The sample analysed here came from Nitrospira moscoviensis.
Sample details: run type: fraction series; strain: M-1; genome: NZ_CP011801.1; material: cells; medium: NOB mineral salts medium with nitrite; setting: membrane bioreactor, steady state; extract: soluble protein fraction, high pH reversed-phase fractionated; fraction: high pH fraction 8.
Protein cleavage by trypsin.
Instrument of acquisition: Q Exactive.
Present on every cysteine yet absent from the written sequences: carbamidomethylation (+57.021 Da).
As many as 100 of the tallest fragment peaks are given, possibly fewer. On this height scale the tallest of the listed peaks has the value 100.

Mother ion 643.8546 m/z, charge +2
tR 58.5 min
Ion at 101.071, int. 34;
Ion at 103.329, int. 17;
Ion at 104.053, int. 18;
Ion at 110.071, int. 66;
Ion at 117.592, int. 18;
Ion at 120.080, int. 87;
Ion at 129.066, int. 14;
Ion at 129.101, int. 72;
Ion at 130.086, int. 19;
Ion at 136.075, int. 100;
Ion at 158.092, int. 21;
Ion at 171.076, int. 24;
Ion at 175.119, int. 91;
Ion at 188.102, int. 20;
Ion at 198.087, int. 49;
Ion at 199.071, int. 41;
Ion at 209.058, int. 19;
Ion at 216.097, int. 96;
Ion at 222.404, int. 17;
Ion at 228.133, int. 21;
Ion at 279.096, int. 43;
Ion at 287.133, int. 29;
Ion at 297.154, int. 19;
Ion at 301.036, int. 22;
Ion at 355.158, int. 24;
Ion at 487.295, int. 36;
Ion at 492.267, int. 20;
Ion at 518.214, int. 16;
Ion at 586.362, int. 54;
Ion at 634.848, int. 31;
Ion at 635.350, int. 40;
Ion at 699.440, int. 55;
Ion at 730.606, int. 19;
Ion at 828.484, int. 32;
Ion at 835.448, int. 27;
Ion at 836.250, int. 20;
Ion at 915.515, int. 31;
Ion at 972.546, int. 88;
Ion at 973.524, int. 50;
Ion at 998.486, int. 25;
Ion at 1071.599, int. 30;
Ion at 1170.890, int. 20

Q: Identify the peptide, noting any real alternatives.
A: QSVGSELVQAIR
Chance of being right: 99%
Next best: nothing close

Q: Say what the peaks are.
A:
  101.07 a1
  158.09 y1-NH3
  175.12 y1
  188.10 a2
  198.09 b2-H2O
  199.07 b2-NH3
  216.10 b2
  228.13 int VQ
  297.15 b3-H2O
  355.16 b4-NH3
  487.30 y4
  586.36 y5
  634.85 p-H2O(2+)
  635.35 p-NH3(2+)
  699.44 y6
  828.48 y7
  915.52 y8
  972.55 y9
  1071.60 y10